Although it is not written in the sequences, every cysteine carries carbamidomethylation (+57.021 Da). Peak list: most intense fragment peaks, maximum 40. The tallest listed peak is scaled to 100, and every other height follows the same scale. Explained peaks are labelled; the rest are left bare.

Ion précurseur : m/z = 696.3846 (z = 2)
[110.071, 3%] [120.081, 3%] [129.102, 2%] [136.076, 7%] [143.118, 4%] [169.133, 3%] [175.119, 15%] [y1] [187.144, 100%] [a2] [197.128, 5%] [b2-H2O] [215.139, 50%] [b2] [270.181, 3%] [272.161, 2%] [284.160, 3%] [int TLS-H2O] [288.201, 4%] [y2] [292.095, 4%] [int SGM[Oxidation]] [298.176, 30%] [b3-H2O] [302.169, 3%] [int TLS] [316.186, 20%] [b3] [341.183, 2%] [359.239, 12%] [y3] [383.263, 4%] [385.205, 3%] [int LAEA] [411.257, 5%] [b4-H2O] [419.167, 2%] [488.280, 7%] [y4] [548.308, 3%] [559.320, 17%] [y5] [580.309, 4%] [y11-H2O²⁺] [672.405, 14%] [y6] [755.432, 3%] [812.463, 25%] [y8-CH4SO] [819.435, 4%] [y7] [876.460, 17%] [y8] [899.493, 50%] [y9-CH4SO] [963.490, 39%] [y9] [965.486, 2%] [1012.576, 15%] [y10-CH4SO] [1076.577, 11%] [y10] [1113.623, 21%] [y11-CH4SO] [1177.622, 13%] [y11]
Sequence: TLTLSGM[Oxidation]LAEAIR
Conf.: 99%
Also possible: none
Monoisotopic mass: 1390.7490 Da
Bonds covered: 11 of 12
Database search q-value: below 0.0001
Precursor neutral mass: 1390.755 Da
Residues the ladder does not order: T1-L2

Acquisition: Peptides were generated by digestion with trypsin. Run on Q Exactive, fragmented with HCD.